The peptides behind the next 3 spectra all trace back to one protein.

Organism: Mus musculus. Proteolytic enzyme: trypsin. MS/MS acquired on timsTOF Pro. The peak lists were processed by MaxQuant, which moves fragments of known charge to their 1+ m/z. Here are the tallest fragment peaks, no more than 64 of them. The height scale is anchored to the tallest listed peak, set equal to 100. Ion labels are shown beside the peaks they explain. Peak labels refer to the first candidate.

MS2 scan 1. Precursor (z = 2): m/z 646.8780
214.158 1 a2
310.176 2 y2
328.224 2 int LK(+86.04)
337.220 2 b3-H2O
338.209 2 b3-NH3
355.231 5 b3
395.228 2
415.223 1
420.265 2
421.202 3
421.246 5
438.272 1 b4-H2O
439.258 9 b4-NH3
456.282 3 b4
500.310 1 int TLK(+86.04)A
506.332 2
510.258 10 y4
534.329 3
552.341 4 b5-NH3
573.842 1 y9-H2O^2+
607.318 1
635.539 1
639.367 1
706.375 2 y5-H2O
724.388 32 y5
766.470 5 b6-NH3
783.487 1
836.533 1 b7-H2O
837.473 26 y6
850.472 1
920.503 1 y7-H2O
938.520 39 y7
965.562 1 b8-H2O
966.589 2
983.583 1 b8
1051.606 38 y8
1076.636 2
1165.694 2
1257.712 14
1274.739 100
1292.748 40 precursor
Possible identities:
- QLLTLK(+86.04)AEYK: high

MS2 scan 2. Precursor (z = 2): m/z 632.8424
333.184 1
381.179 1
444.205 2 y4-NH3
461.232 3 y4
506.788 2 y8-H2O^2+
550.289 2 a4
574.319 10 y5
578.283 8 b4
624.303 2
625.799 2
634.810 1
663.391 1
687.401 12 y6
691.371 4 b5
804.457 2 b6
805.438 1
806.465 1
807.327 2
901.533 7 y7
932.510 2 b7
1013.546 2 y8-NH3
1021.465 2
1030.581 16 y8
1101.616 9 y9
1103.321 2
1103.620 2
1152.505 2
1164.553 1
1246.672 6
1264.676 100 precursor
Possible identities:
- YAEK(+86.04)LIQEGK: high

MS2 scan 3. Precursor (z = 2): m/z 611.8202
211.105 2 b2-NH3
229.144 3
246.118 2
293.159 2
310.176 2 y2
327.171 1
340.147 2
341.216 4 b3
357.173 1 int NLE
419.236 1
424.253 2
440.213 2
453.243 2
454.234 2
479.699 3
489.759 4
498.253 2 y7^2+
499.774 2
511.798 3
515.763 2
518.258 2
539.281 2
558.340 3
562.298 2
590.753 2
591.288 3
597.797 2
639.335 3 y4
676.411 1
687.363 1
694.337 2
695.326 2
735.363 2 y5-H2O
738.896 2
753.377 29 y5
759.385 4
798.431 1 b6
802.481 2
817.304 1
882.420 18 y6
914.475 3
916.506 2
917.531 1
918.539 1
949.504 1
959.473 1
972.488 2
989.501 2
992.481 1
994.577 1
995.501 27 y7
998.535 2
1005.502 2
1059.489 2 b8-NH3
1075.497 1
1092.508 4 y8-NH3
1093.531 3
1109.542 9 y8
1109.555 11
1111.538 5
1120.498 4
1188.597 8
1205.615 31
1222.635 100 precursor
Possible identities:
- LNLENK(+86.04)DYK: high

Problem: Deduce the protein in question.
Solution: Bifunctional glutamate/proline--tRNA ligase (Eprs1, Q8CGC7).